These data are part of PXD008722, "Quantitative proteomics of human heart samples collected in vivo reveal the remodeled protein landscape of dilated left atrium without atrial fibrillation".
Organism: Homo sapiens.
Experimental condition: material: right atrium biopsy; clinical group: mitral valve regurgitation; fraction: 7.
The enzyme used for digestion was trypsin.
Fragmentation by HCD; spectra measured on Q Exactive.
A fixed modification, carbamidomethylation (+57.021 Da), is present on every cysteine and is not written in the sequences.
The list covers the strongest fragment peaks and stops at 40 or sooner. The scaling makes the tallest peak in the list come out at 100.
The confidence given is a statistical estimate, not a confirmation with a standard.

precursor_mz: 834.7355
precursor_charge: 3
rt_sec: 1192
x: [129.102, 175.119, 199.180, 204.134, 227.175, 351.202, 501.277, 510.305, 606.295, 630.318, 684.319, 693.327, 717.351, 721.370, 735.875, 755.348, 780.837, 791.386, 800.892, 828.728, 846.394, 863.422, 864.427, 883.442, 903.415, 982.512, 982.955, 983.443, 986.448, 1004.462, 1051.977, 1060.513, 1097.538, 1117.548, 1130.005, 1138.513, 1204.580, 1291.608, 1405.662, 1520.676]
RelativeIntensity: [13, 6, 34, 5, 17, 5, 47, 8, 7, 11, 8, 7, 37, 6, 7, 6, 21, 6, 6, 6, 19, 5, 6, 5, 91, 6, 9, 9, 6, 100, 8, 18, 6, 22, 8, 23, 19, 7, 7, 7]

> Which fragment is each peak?
175.119 -> y1 +R, 501.277 -> y4 +PQT, 630.318 -> y5 +E, 717.351 -> y6 +S, 846.394 -> y7 +E, 903.415 -> y8 +G, 1004.462 -> y9 +T, 1117.548 -> y10 +L, 1204.580 -> y11 +S, 1291.608 -> y12 +S, 1405.662 -> y13 +N, 1520.676 -> y14 +D, 982.955 -> y18²⁺, 1138.513 -> y21²⁺ +SSH, 227.175 -> b2 +II, 755.348 -> b7, 883.442 -> b8 +K, 982.512 -> b9 +V, 1097.538 -> b10 +D, 606.295 -> b11²⁺ +N, 693.327 -> b13²⁺ +SS, 986.448 -> y9-H2O, 1130.005 -> y21-NH3²⁺, 684.319 -> b13-H2O²⁺, 791.386 -> b15-H2O²⁺, 199.180 -> a2, 828.728 -> precursor-H2O³⁺

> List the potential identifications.
IISSHGCKVDNSSLTGESEPQTR
P(correct): 0.99

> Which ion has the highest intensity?
You are looking at y9 at m/z 1004.462, which corresponds to the last 9 residues (TGESEPQTR), charge 1+.